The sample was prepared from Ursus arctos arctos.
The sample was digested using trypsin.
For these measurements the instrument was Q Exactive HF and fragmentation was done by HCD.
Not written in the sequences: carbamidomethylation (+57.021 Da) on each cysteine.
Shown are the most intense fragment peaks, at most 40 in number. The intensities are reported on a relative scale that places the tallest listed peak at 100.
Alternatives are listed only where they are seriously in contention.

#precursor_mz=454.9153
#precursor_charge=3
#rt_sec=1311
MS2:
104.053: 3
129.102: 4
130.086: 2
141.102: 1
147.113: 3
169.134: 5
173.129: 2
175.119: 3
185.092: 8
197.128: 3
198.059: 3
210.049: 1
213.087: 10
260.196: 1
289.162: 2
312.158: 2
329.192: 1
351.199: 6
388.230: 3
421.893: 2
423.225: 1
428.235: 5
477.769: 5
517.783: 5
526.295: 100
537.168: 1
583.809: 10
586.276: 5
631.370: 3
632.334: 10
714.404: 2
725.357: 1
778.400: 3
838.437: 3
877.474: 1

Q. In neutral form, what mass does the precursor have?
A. 1361.724 Da, i.e. (m/z − 1.00728) × 3.

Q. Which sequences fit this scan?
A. VPDPVLRPCPGR, confident, 99%

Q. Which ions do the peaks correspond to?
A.
* 175.119 = y1
* 329.192 = y3
* 586.276 = y5
* 428.235 = y7++
* 477.769 = y8++
* 526.295 = y9++
* 351.199 = y9+++
* 583.809 = y10++
* 632.334 = y11++
* 421.893 = y11+++
* 197.128 = b2
* 312.158 = b3
* 517.783 = b9++
* 725.357 = y6-NH3
* 838.437 = y7-NH3
* 169.134 = a2
* 185.092 = PD-CO internal
* 213.087 = PD internal